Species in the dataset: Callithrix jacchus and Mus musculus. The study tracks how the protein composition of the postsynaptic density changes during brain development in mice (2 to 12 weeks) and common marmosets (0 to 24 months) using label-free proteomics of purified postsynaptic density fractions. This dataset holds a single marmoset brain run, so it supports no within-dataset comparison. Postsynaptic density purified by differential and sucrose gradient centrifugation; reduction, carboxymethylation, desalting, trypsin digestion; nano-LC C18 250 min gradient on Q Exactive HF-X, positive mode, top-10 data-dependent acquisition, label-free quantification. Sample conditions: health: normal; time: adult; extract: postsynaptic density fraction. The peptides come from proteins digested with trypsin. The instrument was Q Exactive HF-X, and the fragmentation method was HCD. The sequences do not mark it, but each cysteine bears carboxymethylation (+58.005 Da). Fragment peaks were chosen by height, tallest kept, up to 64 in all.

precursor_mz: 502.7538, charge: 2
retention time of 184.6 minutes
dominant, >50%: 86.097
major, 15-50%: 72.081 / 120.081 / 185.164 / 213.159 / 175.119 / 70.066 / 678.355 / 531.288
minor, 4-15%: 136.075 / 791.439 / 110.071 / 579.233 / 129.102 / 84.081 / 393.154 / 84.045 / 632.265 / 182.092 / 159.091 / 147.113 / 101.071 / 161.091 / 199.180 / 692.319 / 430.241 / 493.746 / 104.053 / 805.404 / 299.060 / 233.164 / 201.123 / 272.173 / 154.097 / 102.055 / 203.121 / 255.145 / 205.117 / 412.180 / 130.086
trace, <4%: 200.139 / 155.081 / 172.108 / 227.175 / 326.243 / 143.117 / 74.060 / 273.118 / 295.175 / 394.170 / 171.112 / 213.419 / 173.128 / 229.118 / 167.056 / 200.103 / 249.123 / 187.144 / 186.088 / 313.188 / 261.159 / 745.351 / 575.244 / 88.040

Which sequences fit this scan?
QALLWGCR
ID confidence: very high

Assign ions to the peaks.
imm Q-NH3 (84.045), imm L/I (86.097), a1 (101.071), imm W (159.091), a2 (172.108), y1 (175.119), b2-H2O (182.092), b2 (200.103), b3-H2O (295.175), b3 (313.188), y3 (393.154), precursor-H2O^2 (493.746), y4 (579.233), y5 (692.319), y6 (805.404)
Probably mixed in: VLLFTASPR, charge 2, m/z 502.30; its peaks: b2 (213.159), y2 (272.173), b3 (326.243), y4 (430.241), y5 (531.288), y6 (678.355), y7 (791.439)